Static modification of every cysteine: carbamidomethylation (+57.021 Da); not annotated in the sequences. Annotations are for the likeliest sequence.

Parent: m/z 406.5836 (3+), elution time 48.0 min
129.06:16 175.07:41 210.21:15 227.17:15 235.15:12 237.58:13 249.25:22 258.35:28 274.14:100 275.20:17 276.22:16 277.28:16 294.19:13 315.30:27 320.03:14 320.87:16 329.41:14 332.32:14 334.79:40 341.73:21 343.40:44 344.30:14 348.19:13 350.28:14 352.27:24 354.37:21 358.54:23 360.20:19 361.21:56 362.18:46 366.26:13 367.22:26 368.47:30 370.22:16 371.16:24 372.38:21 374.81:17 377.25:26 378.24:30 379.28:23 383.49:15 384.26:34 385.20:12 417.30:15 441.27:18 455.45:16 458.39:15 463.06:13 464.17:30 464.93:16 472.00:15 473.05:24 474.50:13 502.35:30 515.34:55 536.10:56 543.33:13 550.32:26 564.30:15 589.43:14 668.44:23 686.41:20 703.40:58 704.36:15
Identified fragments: {"175.07": "y1", "274.14": "y2", "515.34": "y4", "315.30": "y5(2+)", "472.00": "y8(2+)", "536.10": "y9(2+)", "502.35": "b4", "589.43": "b5", "703.40": "b6", "352.27": "b6(2+)", "473.05": "b8(2+)", "384.26": "y3-H2O", "343.40": "b6-H2O(2+)", "361.21": "a3", "704.36": "b6+i"}
Putative peptide: FKLLSNLQVR
P(correct): 0.99
PTMs: none | Molecular formula: C56H96N16O14 | Monoisotopic mass: 1216.7292 Da | Bond coverage: 7 of 9 | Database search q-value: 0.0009

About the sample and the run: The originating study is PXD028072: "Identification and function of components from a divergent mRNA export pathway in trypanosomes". Origin (species): Trypanosoma cruzi Dm28c. The study looks for protein interactors of the mRNA export factors TcSub2 and TceIF4AIII in Trypanosoma cruzi, to find new parts of the trypanosome mRNA maturation and export machinery. Each bait purification is paired with a wild-type control purification. The sample: strain: Dm28c; treatment: pull-down bait TcSub2. Digestion enzyme: trypsin. Data acquired on LTQ Orbitrap XL ETD. The fragment scans are low resolution (about ±0.5 m/z).